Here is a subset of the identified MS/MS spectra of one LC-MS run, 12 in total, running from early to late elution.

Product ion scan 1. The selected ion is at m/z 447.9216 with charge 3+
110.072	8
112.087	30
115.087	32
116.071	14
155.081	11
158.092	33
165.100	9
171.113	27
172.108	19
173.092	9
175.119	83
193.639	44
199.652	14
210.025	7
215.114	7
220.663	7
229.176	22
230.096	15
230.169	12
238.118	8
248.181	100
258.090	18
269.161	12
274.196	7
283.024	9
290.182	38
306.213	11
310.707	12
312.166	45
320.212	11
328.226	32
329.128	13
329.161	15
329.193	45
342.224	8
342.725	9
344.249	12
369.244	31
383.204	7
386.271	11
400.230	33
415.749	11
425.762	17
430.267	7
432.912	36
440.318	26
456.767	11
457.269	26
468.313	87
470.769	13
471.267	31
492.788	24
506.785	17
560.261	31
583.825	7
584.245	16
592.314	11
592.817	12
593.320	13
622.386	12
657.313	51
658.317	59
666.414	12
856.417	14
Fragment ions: imm R-NH3 = 112.087, y1-NH3 = 158.092, y3++ = 165.100, y1 = 175.119, b1++ = 193.639, y2-NH3 = 215.114, whole tag = 230.169, y3-NH3 = 312.166, int(PC(cam)A) = 329.128, y6++ = 329.161, y3 = 329.193, b4++ = 342.224, b4++ M+1 = 342.725, y4-NH3 = 383.204, b1 = 386.271, y4 = 400.230, b2-NH3 = 468.313, b6++ = 470.769, b6++ M+1 = 471.267, y5 = 560.261, y6 = 657.313, y6 M+1 = 658.317, b4-NH3 = 666.414
Ranking:
  (tmt)-RVPTPC(cam)APGR as its M+2 isotope - 99%
Modifications: a TMT 6/10/11-plex tag on the N-terminus and carbamidomethylation on C6; Intensity explained: 48%; Source protein: Latent-transforming growth factor beta-binding protein 4 (Ltbp4, Q8K4G1); Order not shown by the fragments: V2-T4, P8-G9

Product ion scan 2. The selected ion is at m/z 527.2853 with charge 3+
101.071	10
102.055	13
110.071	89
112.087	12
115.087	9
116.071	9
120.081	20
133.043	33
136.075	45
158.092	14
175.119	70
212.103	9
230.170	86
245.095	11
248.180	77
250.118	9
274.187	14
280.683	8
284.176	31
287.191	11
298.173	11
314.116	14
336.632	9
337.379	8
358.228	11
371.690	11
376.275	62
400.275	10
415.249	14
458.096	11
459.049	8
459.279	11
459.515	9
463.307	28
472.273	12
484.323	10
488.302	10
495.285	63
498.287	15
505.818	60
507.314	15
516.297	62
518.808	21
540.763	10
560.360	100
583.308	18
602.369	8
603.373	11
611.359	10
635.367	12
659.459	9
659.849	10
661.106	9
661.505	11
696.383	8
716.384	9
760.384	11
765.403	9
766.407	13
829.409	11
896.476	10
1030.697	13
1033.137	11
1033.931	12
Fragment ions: imm Q = 101.071, imm C(cam) = 133.043, whole tag = 230.170, y3++ = 280.683, b1 = 358.228, y1 = 376.275, b2 = 415.249, y2 = 463.307, a3 = 488.302, b3-H2O = 498.287, b3 = 516.297, y3 = 560.360, b5-CH4SO = 696.383, b5 = 760.384
Ranking:
  (tmt)-QGTPM(ox)C(cam)VPSK(tmt) as its M+1 isotope - 85%
  (tmt)-QGTP(ox)MC(cam)VPSK(tmt) as its M+1 isotope - 15%
These differ only in where the modification sits.
Modifications: a TMT 6/10/11-plex tag on the N-terminus, oxidation on M5, carbamidomethylation on C6 and a TMT 6/10/11-plex tag on K10; Intensity explained: 33%; Source protein: Eukaryotic translation initiation factor 5B (Eif5b, Q05D44); Order not shown by the fragments: P4-M5, C6-V7

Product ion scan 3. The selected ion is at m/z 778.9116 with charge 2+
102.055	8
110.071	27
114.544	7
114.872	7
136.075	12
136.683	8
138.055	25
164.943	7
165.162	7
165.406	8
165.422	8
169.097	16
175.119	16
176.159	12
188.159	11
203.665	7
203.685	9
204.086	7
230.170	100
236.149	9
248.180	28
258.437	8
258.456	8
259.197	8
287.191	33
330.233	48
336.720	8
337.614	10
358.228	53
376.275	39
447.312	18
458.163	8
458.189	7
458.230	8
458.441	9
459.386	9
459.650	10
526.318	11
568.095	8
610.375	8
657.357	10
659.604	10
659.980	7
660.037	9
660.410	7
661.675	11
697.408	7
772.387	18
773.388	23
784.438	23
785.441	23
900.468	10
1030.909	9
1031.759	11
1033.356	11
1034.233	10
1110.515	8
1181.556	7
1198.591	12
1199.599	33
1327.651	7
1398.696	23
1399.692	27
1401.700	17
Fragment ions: imm Y = 136.075, whole tag = 230.170, a1 = 259.197, b1 = 287.191, a2 = 330.233, b2 = 358.228, y1 = 376.275, y2 = 447.312, b4 = 526.318, y3 = 610.375, b5 = 657.357, y4 = 697.408, b6 = 772.387, b6 M+1 = 773.388, y5 = 784.438, y5 M+1 = 785.441, y9 = 1198.591, y9 M+1 = 1199.599
Ranking:
  (tmt)-GAPAMDSSYAK(tmt) as its M+1 isotope - 99%
Modifications: a TMT 6/10/11-plex tag on the N-terminus and a TMT 6/10/11-plex tag on K11; Intensity explained: 49%; Source protein: Myocardin-related transcription factor A (Mrtfa, Q8K4J6); Order not shown by the fragments: P3-A4

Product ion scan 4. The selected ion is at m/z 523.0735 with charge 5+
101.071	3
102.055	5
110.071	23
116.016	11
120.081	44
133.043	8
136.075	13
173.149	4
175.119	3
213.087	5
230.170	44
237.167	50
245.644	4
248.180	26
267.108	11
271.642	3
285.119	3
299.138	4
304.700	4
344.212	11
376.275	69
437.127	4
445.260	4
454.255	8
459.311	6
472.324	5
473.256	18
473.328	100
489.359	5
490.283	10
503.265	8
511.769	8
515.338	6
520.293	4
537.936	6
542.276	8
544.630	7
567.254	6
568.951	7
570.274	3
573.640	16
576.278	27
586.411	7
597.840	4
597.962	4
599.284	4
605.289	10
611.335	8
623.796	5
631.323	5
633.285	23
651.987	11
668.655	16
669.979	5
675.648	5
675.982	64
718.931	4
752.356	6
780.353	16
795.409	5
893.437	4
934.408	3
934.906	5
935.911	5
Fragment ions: imm E = 102.055, imm H = 110.071, imm F = 120.081, imm C(cam) = 133.043, whole tag = 230.170, y2++ = 237.167, b1 = 344.212, y1 = 376.275, int(DSPD(na)) = 437.127, a2 = 445.260, y6++ = 454.255, b2 = 473.256, y2 = 473.328, y7++ = 511.769, y10+++ = 544.630, b10+++ = 568.951, y11+++ = 573.640, y3 = 586.411, b11+++ = 597.962, a3 = 605.289, y12+++ = 611.335, b3 = 633.285, b13+++ = 675.982, a4 = 752.356, b4 = 780.353, b9++ = 795.409, b5 = 893.437
Ranking:
  (tmt)-NEC(cam)FLSHK(tmt)DDSPDLPK(tmt) plus a sodium ion in place of a proton (+21.982 Da), site not determined - 90%
Source protein: Albumin (ALB, P02769)

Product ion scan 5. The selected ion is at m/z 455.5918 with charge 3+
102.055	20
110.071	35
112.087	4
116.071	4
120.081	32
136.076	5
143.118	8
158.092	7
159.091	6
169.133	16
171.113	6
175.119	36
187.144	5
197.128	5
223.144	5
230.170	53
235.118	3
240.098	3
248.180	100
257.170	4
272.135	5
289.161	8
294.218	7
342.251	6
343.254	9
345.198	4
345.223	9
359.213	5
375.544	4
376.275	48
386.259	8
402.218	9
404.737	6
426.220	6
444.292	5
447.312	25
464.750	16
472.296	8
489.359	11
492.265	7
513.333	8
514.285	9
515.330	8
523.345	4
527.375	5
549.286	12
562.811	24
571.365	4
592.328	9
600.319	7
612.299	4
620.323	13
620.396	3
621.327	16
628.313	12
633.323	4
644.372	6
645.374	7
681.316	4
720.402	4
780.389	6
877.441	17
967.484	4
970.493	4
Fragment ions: imm E = 102.055, imm R-NH3 = 112.087, imm F = 120.081, y1-NH3 = 158.092, y1 = 175.119, whole tag = 230.170, y3 = 345.223, y4 = 444.292, b2 = 492.265, y5 = 515.330, b3 = 549.286, a4 = 592.328, b4 = 620.323, b4 M+1 = 621.327, y6 = 644.372, y6 M+1 = 645.374
Ranking:
  (tmt)-FDGAVEAVAVR as its M+2 isotope - 99%
Modifications: a TMT 6/10/11-plex tag on the N-terminus; Intensity explained: 32%; Source protein: Mannosyl-oligosaccharide 1,2-alpha-mannosidase IB (Man1a2, P39098); Order not shown by the fragments: F1-D2, A9-V10

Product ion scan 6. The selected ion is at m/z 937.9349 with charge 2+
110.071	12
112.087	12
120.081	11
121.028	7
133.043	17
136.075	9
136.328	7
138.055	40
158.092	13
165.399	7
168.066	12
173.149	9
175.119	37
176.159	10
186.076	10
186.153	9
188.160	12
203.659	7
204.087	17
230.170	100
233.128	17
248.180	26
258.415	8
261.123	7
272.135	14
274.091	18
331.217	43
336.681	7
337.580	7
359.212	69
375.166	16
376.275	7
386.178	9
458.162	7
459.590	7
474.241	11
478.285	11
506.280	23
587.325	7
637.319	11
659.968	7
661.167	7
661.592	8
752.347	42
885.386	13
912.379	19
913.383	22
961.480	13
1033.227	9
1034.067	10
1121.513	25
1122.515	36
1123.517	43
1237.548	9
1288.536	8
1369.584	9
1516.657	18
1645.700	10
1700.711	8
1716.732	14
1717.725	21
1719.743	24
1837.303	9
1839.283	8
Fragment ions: imm R-NH3 = 112.087, imm F = 120.081, imm C(cam) = 133.043, imm Y = 136.075, y1-NH3 = 158.092, y1 = 175.119, whole tag = 230.170, y2-NH3 = 272.135, a1 = 331.217, b1 = 359.212, int(PYN) = 375.166, y3-NH3 = 386.178, y4 = 474.241, a2 = 478.285, b2 = 506.280, y5 = 587.325, b3 = 637.319, b4 = 752.347, b5 = 912.379, b5 M+1 = 913.383, y8 = 961.480, y9 = 1121.513, y9 M+1 = 1122.515, y9 M+2 = 1123.517
Ranking:
  (tmt)-EFMDC(cam)PYNLANNR as its M+2 isotope - 99%
Modifications: a TMT 6/10/11-plex tag on the N-terminus and carbamidomethylation on C5; Intensity explained: 57%; Order not shown by the fragments: P6-N8, A10-N12

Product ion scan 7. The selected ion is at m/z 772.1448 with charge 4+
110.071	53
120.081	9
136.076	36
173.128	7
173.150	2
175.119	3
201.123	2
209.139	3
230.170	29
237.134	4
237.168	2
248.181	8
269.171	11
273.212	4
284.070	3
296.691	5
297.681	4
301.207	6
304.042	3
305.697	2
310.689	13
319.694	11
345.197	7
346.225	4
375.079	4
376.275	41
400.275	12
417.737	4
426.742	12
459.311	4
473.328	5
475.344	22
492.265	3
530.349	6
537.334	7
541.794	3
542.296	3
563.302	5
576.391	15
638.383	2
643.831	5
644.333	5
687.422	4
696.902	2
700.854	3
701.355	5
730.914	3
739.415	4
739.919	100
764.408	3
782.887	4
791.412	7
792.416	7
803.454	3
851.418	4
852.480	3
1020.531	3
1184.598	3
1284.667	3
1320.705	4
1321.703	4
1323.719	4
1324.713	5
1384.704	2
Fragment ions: imm H = 110.071, imm F = 120.081, imm Y = 136.076, int(TV-CO) = 173.128, int(TV) = 201.123, int(VH-CO) = 209.139, whole tag = 230.170, int(VH) = 237.134, b3++ = 269.171, a1 = 273.212, b1 = 301.207, b4-H2O++ = 310.689, b4++ = 319.694, y1 = 376.275, b2 = 400.275, b6-H2O++ = 417.737, b6++ = 426.742, y2 = 475.344, b3 = 537.334, b8-H2O++ = 541.794, b8-H2O++ M+1 = 542.296, y3 = 576.391, b4 = 638.383, b10++ = 643.831, b10++ M+1 = 644.333, b11++ = 700.854, b11++ M+1 = 701.355, b6 = 852.480, y9 = 1184.598
Ranking:
  (tmt)-AVHTVDFTADNYHVVSGADDYTVK(tmt) as its M+3 isotope - 85%
Modifications: a TMT 6/10/11-plex tag on the N-terminus and a TMT 6/10/11-plex tag on K24; Intensity explained: 58%; Source protein: U3 small nucleolar RNA-associated protein 15 homolog (Utp15, Q8C7V3); Order not shown by the fragments: V5-D6, F7-D10, Y12-V15, S16-Y21

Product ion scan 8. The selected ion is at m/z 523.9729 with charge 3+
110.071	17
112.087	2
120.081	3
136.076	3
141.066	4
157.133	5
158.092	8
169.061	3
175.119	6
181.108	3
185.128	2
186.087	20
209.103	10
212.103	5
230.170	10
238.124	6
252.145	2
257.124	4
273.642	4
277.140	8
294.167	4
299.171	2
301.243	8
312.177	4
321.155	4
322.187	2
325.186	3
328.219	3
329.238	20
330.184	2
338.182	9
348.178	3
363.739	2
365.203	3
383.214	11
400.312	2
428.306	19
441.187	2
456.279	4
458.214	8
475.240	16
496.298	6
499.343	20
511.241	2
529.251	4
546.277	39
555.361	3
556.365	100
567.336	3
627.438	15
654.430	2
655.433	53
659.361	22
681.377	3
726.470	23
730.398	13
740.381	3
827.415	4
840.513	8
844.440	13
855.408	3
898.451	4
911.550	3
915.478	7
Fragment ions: imm H = 110.071, imm R-NH3 = 112.087, imm Y = 136.076, int(AL-CO) = 157.133, int(AN-CO) = 158.092, int(AH-CO) = 181.108, int(AL) = 185.128, int(AN) = 186.087, int(AH) = 209.103, whole tag = 230.170, y3++ = 238.124, int(ANA) = 257.124, y4++ = 273.642, int(HR) = 294.167, int(NAL) = 299.171, a1 = 301.243, y2-NH3 = 321.155, int(LAH) = 322.187, b1 = 329.238, y5++ = 330.184, y2 = 338.182, int(AHR) = 365.203, a2 = 400.312, b2 = 428.306, y3-NH3 = 458.214, y3 = 475.240, b3 = 499.343, y4-NH3 = 529.251, y4 = 546.277, b4 = 556.365, a5 = 627.438, b5 = 655.433, y5 = 659.361, b6 = 726.470, y6 = 730.398, y7-NH3 = 827.415, b7 = 840.513, y7 = 844.440, y8-NH3 = 898.451, b8 = 911.550, y8 = 915.478
Ranking:
  (tmt)-VVAGVANALAHRY - 99%
Modifications: a TMT 6/10/11-plex tag on the N-terminus; Intensity explained: 86%; Source protein: Hemoglobin subunit beta (HBB, P02070); Order not shown by the fragments: R12-Y13

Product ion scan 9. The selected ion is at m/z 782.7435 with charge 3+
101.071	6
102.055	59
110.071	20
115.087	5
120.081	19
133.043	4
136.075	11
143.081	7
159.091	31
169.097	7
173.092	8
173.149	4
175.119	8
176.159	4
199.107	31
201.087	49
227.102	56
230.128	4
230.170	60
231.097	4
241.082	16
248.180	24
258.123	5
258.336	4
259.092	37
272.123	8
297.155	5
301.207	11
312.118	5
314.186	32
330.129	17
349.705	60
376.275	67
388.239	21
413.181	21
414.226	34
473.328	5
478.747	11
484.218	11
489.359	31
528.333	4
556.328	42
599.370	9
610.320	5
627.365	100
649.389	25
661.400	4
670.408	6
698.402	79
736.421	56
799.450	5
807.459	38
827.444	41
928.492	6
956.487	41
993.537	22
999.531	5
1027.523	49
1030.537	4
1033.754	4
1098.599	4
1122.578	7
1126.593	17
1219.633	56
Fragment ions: imm E = 102.055, int(AA-CO) = 115.087, imm C(cam) = 133.043, int(AA) = 143.081, imm W = 159.091, int(PA) = 169.097, int(AE-CO) = 173.092, int(PE-CO) = 199.107, int(AE) = 201.087, int(PE) = 227.102, int(WA-CO) = 230.128, whole tag = 230.170, int(EE-CO) = 231.097, int(EE-H2O) = 241.082, int(WA) = 258.123, int(EE) = 259.092, int(AAE) = 272.123, b1 = 301.207, int(AEE-H2O) = 312.118, int(AEE) = 330.129, y1 = 376.275, b2 = 388.239, int(PEW) = 413.181, int(PEWA) = 484.218, y2 = 489.359, a4 = 528.333, b4 = 556.328, a5 = 599.370, y8++ = 610.320, b5 = 627.365, y3 = 649.389, a6 = 670.408, b6 = 698.402, y4 = 736.421, a7 = 799.450, y5 = 807.459, b7 = 827.444, a8 = 928.492, b8 = 956.487, y6 = 993.537, a9 = 999.531, b9 = 1027.523, a10 = 1098.599, y7 = 1122.578, b10 = 1126.593, y8 = 1219.633
Ranking:
  (tmt)-ASPAAAEEAVPEWASC(cam)LK(tmt) as its M+1 isotope - 99%
Modifications: a TMT 6/10/11-plex tag on the N-terminus, carbamidomethylation on C16 and a TMT 6/10/11-plex tag on K18; Intensity explained: 82%; Source protein: Synaptopodin (Synpo, Q8CC35); Order not shown by the fragments: P3-A4

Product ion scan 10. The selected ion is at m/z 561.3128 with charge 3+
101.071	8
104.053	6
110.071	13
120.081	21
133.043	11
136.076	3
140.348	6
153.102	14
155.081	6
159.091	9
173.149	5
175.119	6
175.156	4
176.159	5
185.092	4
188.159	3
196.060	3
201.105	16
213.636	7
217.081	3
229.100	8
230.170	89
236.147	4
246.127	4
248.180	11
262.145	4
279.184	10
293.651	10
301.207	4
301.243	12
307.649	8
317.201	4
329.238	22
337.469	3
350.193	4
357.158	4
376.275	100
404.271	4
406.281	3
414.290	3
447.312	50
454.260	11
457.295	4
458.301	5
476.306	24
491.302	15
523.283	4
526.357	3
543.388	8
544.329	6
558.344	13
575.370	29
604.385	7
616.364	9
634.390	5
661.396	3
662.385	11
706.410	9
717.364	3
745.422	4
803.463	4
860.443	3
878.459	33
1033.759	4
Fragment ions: imm Q = 101.071, imm M = 104.053, imm F = 120.081, imm W = 159.091, int(PM-CO) = 201.105, int(TD) = 217.081, int(PM) = 229.100, whole tag = 230.170, a1 = 301.243, b1 = 329.238, int(PMQ) = 357.158, y1 = 376.275, y2 = 447.312, b2 = 476.306, y3-NH3 = 558.344, y3 = 575.370, a3 = 634.390, b3 = 662.385, y4 = 706.410, b4-H2O = 745.422, y5 = 803.463, b5-H2O = 860.443, b5 = 878.459
Ranking:
  (tmt)-VFWTDPMQAK(tmt) as its M+1 isotope - 99%
Modifications: a TMT 6/10/11-plex tag on the N-terminus and a TMT 6/10/11-plex tag on K10; Intensity explained: 66%; Source protein: Low-density lipoprotein receptor-related protein 2 (Lrp2, A2ARV4); Order not shown by the fragments: T4-D5

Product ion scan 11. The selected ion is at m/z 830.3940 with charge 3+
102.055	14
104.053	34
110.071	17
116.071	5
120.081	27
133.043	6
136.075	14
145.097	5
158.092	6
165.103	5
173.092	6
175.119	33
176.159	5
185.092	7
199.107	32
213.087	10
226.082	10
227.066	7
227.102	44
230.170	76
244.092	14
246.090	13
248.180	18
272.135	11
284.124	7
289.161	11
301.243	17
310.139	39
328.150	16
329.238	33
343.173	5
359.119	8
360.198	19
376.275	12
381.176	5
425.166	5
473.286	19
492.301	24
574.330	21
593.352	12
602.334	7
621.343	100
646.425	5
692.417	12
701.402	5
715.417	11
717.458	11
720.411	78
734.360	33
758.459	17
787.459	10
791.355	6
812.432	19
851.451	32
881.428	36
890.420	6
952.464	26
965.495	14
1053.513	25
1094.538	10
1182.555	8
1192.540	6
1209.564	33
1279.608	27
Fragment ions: imm E = 102.055, imm M = 104.053, imm F = 120.081, imm C(cam) = 133.043, imm Y = 136.075, int(TA-CO) = 145.097, y1-NH3 = 158.092, int(TA) = 173.092, y1 = 175.119, int(DP-CO) = 185.092, int(PE-CO) = 199.107, int(DP) = 213.087, int(NE-H2O) = 226.082, int(PE) = 227.102, whole tag = 230.170, int(NE) = 244.092, int(MN) = 246.090, y2-NH3 = 272.135, y2 = 289.161, a1 = 301.243, int(PET-H2O) = 310.139, int(PET) = 328.150, b1 = 329.238, y3-NH3 = 343.173, int(NED) = 359.119, y3 = 360.198, y4 = 473.286, b2 = 492.301, y5 = 574.330, a3 = 593.352, b3 = 621.343, a4 = 692.417, b4 = 720.411, y6 = 734.360, b5 = 851.451, y7 = 881.428, y8 = 952.464, b6 = 965.495, y9 = 1053.513, b7 = 1094.538, y10 = 1182.555, b8-NH3 = 1192.540, b8 = 1209.564, y11 = 1279.608
Ranking:
  (tmt)-VYEVMNEDPETAFC(cam)TLANR as its M+1 isotope - 99%
Modifications: a TMT 6/10/11-plex tag on the N-terminus and carbamidomethylation on C14; Intensity explained: 85%; Source protein: Ubiquitin carboxyl-terminal hydrolase 16 (Usp16, Q99LG0); Order not shown by the fragments: none

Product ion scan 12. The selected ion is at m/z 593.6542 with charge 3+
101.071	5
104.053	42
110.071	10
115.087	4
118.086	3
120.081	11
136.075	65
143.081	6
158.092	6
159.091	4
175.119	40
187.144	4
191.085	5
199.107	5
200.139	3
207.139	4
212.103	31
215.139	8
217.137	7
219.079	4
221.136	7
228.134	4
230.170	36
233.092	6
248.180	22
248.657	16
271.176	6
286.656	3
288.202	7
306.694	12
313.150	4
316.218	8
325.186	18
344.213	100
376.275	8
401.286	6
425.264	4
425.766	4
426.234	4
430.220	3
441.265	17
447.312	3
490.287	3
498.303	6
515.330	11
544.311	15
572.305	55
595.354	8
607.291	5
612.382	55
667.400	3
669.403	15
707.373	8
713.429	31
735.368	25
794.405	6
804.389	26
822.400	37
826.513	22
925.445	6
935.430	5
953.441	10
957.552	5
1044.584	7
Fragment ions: imm M = 104.053, imm Y = 136.075, y1-NH3 = 158.092, y1 = 175.119, int(IT-CO) = 187.144, int(SM-CO) = 191.085, int(TP) = 199.107, int(NI-CO) = 200.139, int(PN) = 212.103, int(IT) = 215.139, int(SM) = 219.079, int(NI) = 228.134, whole tag = 230.170, y2-NH3 = 271.176, y2 = 288.202, y5++ = 306.694, int(TPN) = 313.150, a1 = 316.218, int(PNI) = 325.186, b1 = 344.213, y3 = 401.286, int(ITPN) = 426.234, b2 = 441.265, y4-NH3 = 498.303, y4 = 515.330, a3 = 544.311, b3 = 572.305, y5-NH3 = 595.354, y5 = 612.382, a4 = 707.373, y6 = 713.429, b4 = 735.368, a5 = 794.405, b5-H2O = 804.389, b5 = 822.400, y7 = 826.513, a6 = 925.445, b6-H2O = 935.430, b6 = 953.441, y8 = 957.552, y9 = 1044.584
Ranking:
  (tmt)-NPMYSMITPNILR - 99%
Modifications: a TMT 6/10/11-plex tag on the N-terminus; Intensity explained: 83%; Source protein: Complement C3 (C3, Q2UVX4); Order not shown by the fragments: none

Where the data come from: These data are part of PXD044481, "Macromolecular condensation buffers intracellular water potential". The biological material was derived from Mus musculus. Cleavage enzyme: trypsin. Acquisition details: instrument Q Exactive, fragmentation HCD.